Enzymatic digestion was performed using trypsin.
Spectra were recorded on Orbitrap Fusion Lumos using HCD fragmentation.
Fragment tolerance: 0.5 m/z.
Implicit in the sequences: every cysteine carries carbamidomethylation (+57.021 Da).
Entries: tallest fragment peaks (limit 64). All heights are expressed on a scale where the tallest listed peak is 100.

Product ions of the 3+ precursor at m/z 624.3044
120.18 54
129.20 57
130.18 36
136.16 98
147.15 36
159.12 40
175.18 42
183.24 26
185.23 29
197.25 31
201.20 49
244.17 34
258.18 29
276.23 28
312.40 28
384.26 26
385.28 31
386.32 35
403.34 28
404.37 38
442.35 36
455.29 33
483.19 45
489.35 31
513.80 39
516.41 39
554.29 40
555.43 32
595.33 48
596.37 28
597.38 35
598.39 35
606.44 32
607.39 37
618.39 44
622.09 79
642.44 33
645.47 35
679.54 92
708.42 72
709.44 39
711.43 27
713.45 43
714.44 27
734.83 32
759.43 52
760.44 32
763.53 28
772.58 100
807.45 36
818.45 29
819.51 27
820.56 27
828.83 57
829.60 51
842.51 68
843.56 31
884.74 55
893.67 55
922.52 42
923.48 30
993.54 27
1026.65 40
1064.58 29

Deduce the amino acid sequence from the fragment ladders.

Precursor m/z = 624.3044, charge = 3+, neutral mass = 1869.891 Da.

y-ion ladder, read starting at the C-terminus, from H2O plus a proton (19.018):
y1 147.15: +128.13 = K/Q
y3 403.34: +256.19 = perhaps K/Q + K/Q
y4 516.41: +113.07 = L/I
y5 645.47: +129.06 = E
y6 759.43: +113.96 = N
y7 922.52: +163.09 = Y
y8 993.54: +71.02 = A
y9 1064.58: +71.04 = A
Difference between MH+ and the last y ion: 806.32 = a gap, left open

b ladder, read from the N-terminal end, beginning with a proton (1.007):
b2 276.23: +275.22 = a gap (could be C(+57.02) + D, or F + K/Q, or K/Q + M(+15.99), in either order)
b? 595.33: +319.10 = a gap (could be R + Y, in either order)
b? 708.42: +113.09 = L/I
b? 807.45: +99.03 = V

These steps get as far as [gap 275.22][gap 319.10]LVAAYNEL[gap 256.19](K/Q), leaving the gaps open. L is written for L/I.

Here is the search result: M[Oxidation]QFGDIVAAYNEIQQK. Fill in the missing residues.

M[Oxidation]Q weighs 275.094, for the gap of 275.22.
FGD weighs 319.117, for the gap of 319.10.
QQ weighs 256.117, for the gap of 256.19.
Whole peptide: calculated 1869.893 Da, measured 1869.891.

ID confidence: very strong, 99%
Peaks accounted for:
imm(F) 120.18
y1-H2O 129.20
imm(Y) 136.16
y1 147.15
b2-H2O or y2-NH3 258.18
b2 276.23
y3-H2O 385.28
y3 403.34
y4 516.41
b5 595.33
p-H2O+++ 618.39
y5 645.47
b6 708.42
b6 iso1 709.44
b13++ 734.83
y6 759.43
y6 iso1 760.44
b7 807.45
y7 922.52
y7 iso1 923.48
y8 993.54
y9 1064.58